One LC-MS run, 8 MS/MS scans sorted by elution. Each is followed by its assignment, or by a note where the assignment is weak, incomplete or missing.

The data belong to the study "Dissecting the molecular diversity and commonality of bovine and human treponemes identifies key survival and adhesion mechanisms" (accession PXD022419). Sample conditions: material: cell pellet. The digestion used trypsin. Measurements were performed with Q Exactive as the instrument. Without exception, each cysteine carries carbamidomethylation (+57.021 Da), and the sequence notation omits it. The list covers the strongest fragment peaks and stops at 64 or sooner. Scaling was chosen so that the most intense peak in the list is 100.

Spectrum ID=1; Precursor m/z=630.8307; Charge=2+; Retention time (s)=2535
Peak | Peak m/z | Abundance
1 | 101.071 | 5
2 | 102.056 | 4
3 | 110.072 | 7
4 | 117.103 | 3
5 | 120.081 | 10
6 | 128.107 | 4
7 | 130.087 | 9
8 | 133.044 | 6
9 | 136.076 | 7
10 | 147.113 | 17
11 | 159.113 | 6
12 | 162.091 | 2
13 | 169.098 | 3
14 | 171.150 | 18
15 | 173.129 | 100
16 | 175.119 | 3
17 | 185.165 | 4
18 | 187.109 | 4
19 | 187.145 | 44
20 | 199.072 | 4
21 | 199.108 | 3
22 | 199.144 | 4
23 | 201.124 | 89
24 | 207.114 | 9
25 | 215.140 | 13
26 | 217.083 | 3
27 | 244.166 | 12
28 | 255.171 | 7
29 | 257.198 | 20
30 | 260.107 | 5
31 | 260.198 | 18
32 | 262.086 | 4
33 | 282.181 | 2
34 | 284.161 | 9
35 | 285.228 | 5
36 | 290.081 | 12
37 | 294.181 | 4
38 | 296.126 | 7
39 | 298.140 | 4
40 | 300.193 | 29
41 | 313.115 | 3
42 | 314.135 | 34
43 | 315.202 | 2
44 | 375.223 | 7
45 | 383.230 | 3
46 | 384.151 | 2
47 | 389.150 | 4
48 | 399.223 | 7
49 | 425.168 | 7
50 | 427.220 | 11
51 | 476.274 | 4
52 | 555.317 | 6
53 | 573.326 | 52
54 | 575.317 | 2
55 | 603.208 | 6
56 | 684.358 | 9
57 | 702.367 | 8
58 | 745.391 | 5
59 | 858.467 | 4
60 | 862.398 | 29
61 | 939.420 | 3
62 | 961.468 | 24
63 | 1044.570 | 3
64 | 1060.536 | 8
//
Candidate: SLVVCEPTDLK (99%)
Calculated monoisotopic mass: 1259.6431 Da; Explained intensity: 70%; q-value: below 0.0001; From protein: ArgE/DapE family peptidase (HMPREF9195_00564, A0AA87NTJ9)
Peak annotations:
102.056 imm(E)
130.087 y1-NH3
133.044 imm(C(cam))
147.113 y1
171.150 int VV-CO
173.129 a2
199.072 int TD-H2O
199.108 int PT
199.144 int VV
201.124 b2
217.083 int TD
260.107 int VC
260.198 y2
262.086 int CE-CO
282.181 b3-H2O
290.081 int CE
296.126 int PTD-H2O
300.193 b3
314.135 int PTD
375.223 y3
389.150 int VCE
427.220 int PTDL
476.274 y4
555.317 y5-H2O
573.326 y5
684.358 y6-H2O
702.367 y6
862.398 y7
961.468 y8
1060.536 y9

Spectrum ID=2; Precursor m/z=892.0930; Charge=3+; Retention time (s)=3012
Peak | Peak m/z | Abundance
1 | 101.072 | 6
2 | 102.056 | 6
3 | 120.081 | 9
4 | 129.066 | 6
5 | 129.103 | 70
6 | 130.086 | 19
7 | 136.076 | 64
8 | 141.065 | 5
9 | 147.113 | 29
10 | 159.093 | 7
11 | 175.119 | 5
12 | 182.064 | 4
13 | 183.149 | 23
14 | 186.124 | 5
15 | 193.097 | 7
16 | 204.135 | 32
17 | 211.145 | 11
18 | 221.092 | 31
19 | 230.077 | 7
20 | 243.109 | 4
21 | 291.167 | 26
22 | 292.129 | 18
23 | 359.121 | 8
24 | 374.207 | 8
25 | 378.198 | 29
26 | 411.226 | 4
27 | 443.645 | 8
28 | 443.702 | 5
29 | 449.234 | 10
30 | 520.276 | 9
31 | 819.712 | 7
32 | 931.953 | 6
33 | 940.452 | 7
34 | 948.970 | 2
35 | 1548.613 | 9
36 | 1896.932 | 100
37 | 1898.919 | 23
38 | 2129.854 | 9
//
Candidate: YGANDEKPIYVGDRDWFQAASSGK (90%)
Calculated monoisotopic mass: 2673.2459 Da; Explained intensity: 86%; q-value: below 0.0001; From protein: Methyl-accepting chemotaxis protein (HMPREF9195_02195, A0AA87NPN1)
Peak annotations:
101.072 imm(Q)
102.056 imm(E)
120.081 imm(F)
129.066 int GA
129.103 y1-H2O
130.086 y1-NH3
136.076 imm(Y)
147.113 y1
159.093 imm(W)
183.149 int PI-CO
186.124 y2-H2O
193.097 a2
204.135 y2
211.145 int PI
221.092 b2
230.077 int ND
243.109 int GAN
291.167 y3
292.129 b3
359.121 int NDE
374.207 int PIY
378.198 y4
449.234 y5
520.276 y6
948.970 y17^2
1896.932 y17

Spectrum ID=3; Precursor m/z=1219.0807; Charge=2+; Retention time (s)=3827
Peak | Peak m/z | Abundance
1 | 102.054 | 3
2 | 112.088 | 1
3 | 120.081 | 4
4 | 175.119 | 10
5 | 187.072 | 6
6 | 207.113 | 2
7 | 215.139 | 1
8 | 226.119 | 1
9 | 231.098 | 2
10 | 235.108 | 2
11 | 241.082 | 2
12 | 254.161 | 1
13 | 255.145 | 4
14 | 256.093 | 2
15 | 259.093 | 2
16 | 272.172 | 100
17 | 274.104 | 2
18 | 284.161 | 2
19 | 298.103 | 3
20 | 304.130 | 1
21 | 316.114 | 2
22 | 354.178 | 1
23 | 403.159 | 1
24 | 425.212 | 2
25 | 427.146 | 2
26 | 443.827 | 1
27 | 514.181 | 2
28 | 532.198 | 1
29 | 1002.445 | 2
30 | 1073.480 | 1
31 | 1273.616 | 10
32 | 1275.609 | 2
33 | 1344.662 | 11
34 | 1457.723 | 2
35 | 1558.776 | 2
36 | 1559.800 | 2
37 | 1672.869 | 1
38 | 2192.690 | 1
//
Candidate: EEGESFSLTIAPQQAYGEIDPR (90%)
Calculated monoisotopic mass: 2436.1445 Da; Explained intensity: 91%; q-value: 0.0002; From protein: Peptidyl-prolyl cis-trans isomerase (HMPREF9195_02203, A0AA87TE00)
Peak annotations:
102.054 a1
112.088 imm(R-NH3)
120.081 imm(F)
175.119 y1
187.072 int EG
207.113 int SF-CO
215.139 int LT
226.119 int PQ
231.098 a2
235.108 int SF
241.082 b2-H2O
254.161 y2-H2O
255.145 y2-NH3
256.093 int GES-H2O
259.093 b2
272.172 y2
274.104 int GES
298.103 b3-H2O
316.114 b3
354.178 int PQQ
425.212 int APQQ
427.146 b4-H2O
514.181 b5-H2O
1273.616 y11
1344.662 y12
1558.776 y14

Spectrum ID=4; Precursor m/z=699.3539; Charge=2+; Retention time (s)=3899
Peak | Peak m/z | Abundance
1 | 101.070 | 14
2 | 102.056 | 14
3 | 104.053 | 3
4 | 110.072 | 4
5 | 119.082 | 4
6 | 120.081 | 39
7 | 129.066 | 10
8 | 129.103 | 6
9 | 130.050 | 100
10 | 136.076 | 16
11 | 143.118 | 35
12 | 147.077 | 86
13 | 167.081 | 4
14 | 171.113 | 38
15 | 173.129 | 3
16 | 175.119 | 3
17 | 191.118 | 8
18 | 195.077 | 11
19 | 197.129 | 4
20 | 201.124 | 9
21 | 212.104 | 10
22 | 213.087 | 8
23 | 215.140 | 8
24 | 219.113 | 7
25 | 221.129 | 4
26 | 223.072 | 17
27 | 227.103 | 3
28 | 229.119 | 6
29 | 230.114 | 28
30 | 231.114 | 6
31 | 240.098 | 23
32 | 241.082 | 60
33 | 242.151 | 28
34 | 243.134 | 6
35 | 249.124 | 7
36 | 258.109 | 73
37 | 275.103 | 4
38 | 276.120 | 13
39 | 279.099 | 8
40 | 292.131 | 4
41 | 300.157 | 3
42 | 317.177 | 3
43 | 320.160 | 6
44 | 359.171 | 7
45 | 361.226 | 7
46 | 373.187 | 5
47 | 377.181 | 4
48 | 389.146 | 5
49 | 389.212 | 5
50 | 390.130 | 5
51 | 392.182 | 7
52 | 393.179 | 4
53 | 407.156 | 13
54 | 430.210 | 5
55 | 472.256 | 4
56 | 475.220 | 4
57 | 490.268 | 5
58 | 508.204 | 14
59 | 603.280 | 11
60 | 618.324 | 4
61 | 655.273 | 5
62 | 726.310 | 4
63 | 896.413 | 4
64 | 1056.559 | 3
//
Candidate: AVAFTQYDIIEQ (99%)
Calculated monoisotopic mass: 1396.6874 Da; Explained intensity: 75%; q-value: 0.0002; From protein: Flagellar protein FliL (HMPREF9195_01567, A0AA87NLV5)
Peak annotations:
101.070 imm(Q)
102.056 imm(E)
120.081 imm(F)
129.066 y1-H2O
130.050 y1-NH3
136.076 imm(Y)
143.118 a2
147.077 y1
171.113 b2
191.118 int AF-CO
201.124 int DI-CO
212.104 int TQ-H2O
215.140 int IE-CO
219.113 int AF
221.129 int FT-CO
229.119 int DI
230.114 int TQ
231.114 int FT-H2O
242.151 b3
243.134 int IE
249.124 int FT
258.109 y2-H2O
276.120 y2
279.099 int YD
292.131 int QY
320.160 int AFT
359.171 int FTQ-H2O
377.181 int FTQ
392.182 int YDI
393.179 int TQY
407.156 int QYD
472.256 b5-H2O
490.268 b5
508.204 int TQYD
618.324 b6
896.413 b8

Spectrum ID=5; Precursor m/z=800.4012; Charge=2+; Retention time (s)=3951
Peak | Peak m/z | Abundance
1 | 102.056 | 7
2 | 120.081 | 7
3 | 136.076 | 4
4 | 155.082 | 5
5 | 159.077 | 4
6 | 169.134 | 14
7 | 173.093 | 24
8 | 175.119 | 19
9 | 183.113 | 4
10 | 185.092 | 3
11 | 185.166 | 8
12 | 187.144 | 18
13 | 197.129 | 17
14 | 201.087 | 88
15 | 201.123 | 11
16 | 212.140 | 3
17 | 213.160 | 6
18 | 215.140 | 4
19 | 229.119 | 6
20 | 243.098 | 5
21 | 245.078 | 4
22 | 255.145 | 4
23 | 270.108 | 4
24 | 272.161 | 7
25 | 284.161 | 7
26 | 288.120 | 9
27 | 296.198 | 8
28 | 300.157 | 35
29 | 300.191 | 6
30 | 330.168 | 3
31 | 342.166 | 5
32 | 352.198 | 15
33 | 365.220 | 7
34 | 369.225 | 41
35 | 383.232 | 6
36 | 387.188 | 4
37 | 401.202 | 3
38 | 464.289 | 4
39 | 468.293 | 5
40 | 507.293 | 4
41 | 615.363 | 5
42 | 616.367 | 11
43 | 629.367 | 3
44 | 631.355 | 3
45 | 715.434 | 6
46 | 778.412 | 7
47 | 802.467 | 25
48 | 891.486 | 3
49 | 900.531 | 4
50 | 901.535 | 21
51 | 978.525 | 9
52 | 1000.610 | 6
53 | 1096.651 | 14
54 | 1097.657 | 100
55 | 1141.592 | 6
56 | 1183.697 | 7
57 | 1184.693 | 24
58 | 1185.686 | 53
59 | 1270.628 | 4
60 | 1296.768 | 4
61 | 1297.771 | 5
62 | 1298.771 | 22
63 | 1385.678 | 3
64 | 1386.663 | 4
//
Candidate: TLDEYSLFVEEVR (90%)
Calculated monoisotopic mass: 1598.7828 Da; Explained intensity: 14%; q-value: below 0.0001; From protein: Transposase (putative) YhgA-like domain-containing protein (HMPREF9195_01921, A0AA87TEH1)
Peak annotations:
102.056 imm(E)
120.081 imm(F)
136.076 imm(Y)
175.119 y1
187.144 a2
197.129 b2-H2O
215.140 b2
330.168 b3
778.412 y6
891.486 y7
978.525 y8
1141.592 y9
1270.628 y10
1385.678 y11

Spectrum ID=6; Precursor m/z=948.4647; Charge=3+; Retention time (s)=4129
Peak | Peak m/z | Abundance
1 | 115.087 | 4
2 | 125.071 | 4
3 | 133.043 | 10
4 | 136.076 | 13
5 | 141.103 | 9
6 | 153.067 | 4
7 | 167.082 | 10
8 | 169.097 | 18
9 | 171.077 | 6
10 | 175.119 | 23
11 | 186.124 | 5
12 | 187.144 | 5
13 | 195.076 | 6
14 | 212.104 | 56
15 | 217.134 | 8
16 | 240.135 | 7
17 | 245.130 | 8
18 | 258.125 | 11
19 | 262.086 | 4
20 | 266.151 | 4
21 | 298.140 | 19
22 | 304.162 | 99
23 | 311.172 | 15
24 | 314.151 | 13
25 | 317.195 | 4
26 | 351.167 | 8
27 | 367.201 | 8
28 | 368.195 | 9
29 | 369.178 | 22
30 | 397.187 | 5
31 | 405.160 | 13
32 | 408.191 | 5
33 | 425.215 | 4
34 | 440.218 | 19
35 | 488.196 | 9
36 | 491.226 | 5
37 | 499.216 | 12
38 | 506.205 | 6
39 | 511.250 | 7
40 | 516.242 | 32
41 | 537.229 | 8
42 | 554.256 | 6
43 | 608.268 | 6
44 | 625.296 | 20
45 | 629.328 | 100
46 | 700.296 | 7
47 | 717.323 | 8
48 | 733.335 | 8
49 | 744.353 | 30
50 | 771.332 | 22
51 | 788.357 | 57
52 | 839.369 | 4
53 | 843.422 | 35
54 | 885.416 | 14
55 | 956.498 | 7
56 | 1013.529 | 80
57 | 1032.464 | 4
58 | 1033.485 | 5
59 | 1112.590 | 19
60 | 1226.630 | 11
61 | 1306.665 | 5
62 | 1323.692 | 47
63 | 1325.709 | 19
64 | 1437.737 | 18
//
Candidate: APAEAANYPFCTINPNVGIVDLPDER (99%)
Calculated monoisotopic mass: 2842.3596 Da; Explained intensity: 85%; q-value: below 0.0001; From protein: Ribosome-binding ATPase YchF (ychF, A0AA87NRC4)
Peak annotations:
133.043 imm(C(cam))
136.076 imm(Y)
141.103 a2
169.097 b2
175.119 y1
212.104 int NP
217.134 int PF-CO
240.135 b3
245.130 int PF
262.086 int CT
298.140 int PAE
304.162 y2
311.172 int PNV
351.167 b4-H2O
368.195 int PNVG
369.178 b4
405.160 int PFC
408.191 int YPF
425.215 int NPNV
440.218 b5
499.216 y4-NH3
506.205 int PFCT
511.250 b6
516.242 y4
554.256 int PAEAAN
608.268 b7-NH3
625.296 b7
629.328 y5
733.335 int PFCTIN
744.353 y6
771.332 b8-NH3
788.357 b8
843.422 y7
885.416 b9
956.498 y8
1013.529 y9
1112.590 y10
1226.630 y11
1306.665 y12-NH3
1323.692 y12
1437.737 y13

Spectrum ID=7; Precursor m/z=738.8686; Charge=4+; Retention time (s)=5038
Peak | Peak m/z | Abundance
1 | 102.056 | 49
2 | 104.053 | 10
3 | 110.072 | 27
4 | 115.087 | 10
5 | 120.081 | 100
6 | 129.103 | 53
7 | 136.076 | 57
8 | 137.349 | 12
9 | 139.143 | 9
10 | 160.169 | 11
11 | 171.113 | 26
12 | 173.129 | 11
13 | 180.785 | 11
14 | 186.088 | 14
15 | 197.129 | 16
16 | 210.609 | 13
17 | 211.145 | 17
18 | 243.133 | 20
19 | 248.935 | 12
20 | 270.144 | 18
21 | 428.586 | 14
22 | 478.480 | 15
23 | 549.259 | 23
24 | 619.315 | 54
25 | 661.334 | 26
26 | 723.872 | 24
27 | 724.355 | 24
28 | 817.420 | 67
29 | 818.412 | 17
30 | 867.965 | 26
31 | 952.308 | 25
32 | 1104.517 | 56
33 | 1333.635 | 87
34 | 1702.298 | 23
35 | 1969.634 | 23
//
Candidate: LPTAMDLPDLHELFIENADPTGPFGNK (60%)
Peak annotations:
102.056 imm(E)
104.053 imm(M)
110.072 imm(H)
120.081 imm(F)
129.103 y1-H2O
211.145 b2
270.144 int PTA
619.315 y6
723.872 b13^2
817.420 y8
1333.635 b12

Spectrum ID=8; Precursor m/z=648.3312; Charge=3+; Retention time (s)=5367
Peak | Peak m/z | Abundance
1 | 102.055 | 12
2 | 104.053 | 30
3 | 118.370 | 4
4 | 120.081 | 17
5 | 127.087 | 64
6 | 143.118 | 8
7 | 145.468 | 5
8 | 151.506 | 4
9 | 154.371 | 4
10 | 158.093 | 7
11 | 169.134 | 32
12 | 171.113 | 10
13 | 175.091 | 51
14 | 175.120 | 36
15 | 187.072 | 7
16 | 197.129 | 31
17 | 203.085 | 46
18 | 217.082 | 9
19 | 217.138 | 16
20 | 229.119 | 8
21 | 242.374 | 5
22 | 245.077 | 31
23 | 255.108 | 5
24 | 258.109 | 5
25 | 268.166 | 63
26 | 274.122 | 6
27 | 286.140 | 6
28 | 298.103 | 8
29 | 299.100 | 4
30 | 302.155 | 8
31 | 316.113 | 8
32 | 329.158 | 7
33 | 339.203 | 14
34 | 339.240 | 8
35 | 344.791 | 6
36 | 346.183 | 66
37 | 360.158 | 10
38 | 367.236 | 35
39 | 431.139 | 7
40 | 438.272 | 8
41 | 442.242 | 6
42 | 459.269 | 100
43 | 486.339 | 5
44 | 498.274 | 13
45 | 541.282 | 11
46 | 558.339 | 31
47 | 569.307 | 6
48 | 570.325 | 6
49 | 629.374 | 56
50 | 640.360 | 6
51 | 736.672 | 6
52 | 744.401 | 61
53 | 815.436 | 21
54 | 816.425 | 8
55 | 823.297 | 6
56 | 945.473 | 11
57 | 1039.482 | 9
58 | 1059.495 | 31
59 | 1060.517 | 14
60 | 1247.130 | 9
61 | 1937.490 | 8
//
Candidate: AMAPVAVMIDEADAVLGNR (99%)
Calculated monoisotopic mass: 1941.9652 Da; Explained intensity: 78%; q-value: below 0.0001; From protein: Uncharacterized AAA domain-containing protein ycf46 (HMPREF9195_01322, A0AA87NQT6)
Peak annotations:
102.055 imm(E)
104.053 imm(M)
143.118 int VA-CO
158.093 y1-NH3
169.134 int PV-CO
171.113 int VA
175.091 a2
175.120 y1
187.072 int AD
197.129 int PV
203.085 b2
217.082 int DE-CO
229.119 int ID
245.077 int DE
258.109 int ADA
268.166 int APV
274.122 b3
286.140 int DAV
298.103 int DEA-H2O
302.155 int AVM
316.113 int DEA
329.158 y3-NH3
339.203 int APVA
346.183 y3
360.158 int MID
367.236 int PVAV
431.139 int DEAD
442.242 y4-NH3
459.269 y4
498.274 int PVAVM
541.282 b6
558.339 y5
629.374 y6
744.401 y7
815.436 y8
1059.495 y10